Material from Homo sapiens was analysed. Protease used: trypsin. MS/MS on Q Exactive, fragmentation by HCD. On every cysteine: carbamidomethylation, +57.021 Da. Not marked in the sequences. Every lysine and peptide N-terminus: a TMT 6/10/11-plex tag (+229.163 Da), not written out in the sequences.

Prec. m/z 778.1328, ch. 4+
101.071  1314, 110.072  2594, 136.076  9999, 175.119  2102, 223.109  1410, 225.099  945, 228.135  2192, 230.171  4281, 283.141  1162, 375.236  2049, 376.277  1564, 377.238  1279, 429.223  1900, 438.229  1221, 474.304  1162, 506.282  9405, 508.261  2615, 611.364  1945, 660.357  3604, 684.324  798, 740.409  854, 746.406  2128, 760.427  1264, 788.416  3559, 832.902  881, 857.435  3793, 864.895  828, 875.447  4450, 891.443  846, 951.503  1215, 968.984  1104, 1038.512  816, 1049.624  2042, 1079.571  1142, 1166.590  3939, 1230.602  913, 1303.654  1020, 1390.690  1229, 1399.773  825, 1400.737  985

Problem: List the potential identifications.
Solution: FEPGQSYAGVVQYSHSQM(+15.99)QEHVSLR
Assignment confidence: 99%
Lower-ranked matches: n/a

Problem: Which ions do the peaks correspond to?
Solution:
mz,ion
101.07,Q immonium
110.07,H immonium
136.08,Y immonium
175.12,y(1)
225.10,internal SH
228.14,internal VQ
230.17,intact tag
283.14,internal PGQ
375.24,y(3)
377.24,b(1)
474.30,y(4)
506.28,b(2)
611.36,y(5)
660.36,b(4)
684.32,y(11) 2+
740.41,y(6)
788.42,b(5)
857.44,b(6)-H2O
864.90,y(14)-NH3 2+
875.45,b(6)
951.50,y(8)-CH4SO
1038.51,b(7)
1166.59,y(10)-CH4SO
1230.60,y(10)
1303.65,y(11)-CH4SO
1390.69,y(12)-CH4SO

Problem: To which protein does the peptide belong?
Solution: Collagen alpha-1(VI) chain (COL6A1, P12109), residues 653 to 677.

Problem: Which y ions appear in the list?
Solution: y1, y3, y4, y5, y6, y10 and y11.

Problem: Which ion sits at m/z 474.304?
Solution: m/z 474.304 is assigned as y(4), that is, the last 4 residues (VSLR), charge 1+.